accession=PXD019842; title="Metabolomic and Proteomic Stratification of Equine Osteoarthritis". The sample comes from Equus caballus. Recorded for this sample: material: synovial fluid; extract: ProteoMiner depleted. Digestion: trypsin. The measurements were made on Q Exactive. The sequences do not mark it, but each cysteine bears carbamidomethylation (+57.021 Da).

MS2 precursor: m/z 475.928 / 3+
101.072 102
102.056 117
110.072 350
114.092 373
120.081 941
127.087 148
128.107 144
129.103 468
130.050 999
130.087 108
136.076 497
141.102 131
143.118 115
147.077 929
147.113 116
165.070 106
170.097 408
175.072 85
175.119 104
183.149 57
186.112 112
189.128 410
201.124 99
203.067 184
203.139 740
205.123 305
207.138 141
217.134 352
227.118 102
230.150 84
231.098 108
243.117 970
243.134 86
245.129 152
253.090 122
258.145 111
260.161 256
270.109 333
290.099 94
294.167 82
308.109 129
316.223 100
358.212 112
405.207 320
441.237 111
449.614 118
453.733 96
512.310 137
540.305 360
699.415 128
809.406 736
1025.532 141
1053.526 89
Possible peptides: {"RHFVPGDPFLLQ": 0.99}
Intensity explained: 45%
Bond coverage: 8 of 11
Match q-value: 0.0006
Protein match: C4a anaphylatoxin (LOC100059239, A0A9L0R7H5)
Taxon: Equus caballus
Cleavage: one end was not made by the enzyme
Order not fixed by the main ion series: R1-H2, P5-D7
Fragment matches: y1+ = 147.077 | y2+ = 260.161 | b2+ = 294.167 | b3+ = 441.237 | b4+ = 540.305 | b7+ = 809.406 | b7++ = 405.207 | b8++ = 453.733 | b9+ = 1053.526 | y1-NH3+ = 130.050 | y2-NH3+ = 243.134 | a4+ = 512.310 | a9+ = 1025.532 | internal PGD = 270.109 | internal PFL = 358.212 | imm. Q = 101.072 | imm. H = 110.072 | imm. F = 120.081